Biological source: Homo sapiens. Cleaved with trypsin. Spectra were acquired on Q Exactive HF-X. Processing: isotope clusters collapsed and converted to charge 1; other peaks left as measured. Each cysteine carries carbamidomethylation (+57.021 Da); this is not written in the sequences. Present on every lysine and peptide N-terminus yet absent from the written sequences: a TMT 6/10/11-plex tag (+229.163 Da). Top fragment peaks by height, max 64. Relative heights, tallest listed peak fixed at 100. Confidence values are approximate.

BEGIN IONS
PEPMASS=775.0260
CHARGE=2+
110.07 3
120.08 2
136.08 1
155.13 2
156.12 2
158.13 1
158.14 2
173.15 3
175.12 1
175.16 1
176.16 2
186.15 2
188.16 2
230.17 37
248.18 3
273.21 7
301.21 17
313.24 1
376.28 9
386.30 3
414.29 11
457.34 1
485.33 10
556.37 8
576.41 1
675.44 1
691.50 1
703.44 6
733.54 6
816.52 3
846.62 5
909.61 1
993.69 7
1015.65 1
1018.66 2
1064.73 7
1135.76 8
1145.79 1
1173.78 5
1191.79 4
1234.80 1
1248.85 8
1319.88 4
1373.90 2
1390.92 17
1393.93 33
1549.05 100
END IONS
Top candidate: ALAAFLKK, 99%
PTMs: only the fixed ones; Chemical formula: C66[13C]12H132N13[15N]3O15; Calculated mass: 1548.0372 Da; Explained intensity: 74%; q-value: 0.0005; From protein: Small ribosomal subunit protein eS19 (RPS19, P39019); Protein positions: 17-24; Organism: Homo sapiens; Observed mass: 1548.037 Da; Stretches of unproven order: none
Peak annotations:
mz,ion
120.08,imm F
230.17,tag ion
273.21,a1
301.21,b1
376.28,y1
386.30,a2
414.29,b2
457.34,a3
485.33,b3
556.37,b4
675.44,a5
703.44,b5
733.54,y2
816.52,b6
846.62,y3
993.69,y4
1064.73,y5
1135.76,y6
1145.79,a7
1173.78,b7
1248.85,y7
1549.05,p